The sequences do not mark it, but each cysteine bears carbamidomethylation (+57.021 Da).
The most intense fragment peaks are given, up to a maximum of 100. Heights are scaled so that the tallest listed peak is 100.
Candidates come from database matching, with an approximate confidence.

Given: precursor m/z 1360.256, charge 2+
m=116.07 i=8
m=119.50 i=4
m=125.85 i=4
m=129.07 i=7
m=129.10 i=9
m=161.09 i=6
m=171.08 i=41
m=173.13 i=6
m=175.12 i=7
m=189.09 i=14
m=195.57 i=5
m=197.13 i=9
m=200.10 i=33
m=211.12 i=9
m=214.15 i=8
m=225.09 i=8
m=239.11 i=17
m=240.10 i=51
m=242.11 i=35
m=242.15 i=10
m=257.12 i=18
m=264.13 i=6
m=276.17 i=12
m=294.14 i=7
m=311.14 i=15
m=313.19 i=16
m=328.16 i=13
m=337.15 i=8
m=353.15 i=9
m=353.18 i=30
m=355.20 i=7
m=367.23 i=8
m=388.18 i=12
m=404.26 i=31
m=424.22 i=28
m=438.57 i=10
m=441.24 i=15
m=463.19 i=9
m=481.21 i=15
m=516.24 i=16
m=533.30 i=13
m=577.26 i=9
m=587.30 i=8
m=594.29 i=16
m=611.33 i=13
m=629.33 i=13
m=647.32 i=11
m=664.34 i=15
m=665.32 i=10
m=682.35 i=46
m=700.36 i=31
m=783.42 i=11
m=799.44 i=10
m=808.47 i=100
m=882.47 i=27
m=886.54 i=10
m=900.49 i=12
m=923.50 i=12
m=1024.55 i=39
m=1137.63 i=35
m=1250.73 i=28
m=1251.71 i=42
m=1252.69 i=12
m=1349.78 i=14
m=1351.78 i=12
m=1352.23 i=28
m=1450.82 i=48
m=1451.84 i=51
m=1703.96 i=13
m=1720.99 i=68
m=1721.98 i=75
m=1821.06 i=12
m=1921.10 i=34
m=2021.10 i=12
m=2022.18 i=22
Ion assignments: y1 175.12, y2 276.17, y3 404.26, y4 533.30, y6 808.47, y7 923.50, y8 1024.55, y9 1137.63, y10 1250.73, y11 1349.78, y12 1450.82, y15 1720.99, y17 1921.10, b2 189.09, b4 388.18, b5 516.24, b6 629.33, b7 700.36, b8 799.44, b9 900.49, y15-NH3 1703.96, b2-H2O 171.08, b3-H2O 242.11, b6-H2O 611.33, b7-H2O 682.35, b9-H2O 882.47, a2 161.09, int. AQ 200.10, int. QL-CO 214.15, int. QL 242.15, int. QQ 257.12, int. QLA 313.19, int. AQQ 328.16, int. AQQL 441.24
Best hit: STAQQLAVTVGNVTVIITDFKEKTR (99%)
Modified residues: none | Chemical formula: C119H203N33O39 | Theoretical neutral mass: 2718.4916 Da | Bond coverage: 19 of 24

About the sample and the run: The sample was obtained from Homo sapiens. Digestion of the proteins employed trypsin. Spectra were acquired by HCD fragmentation.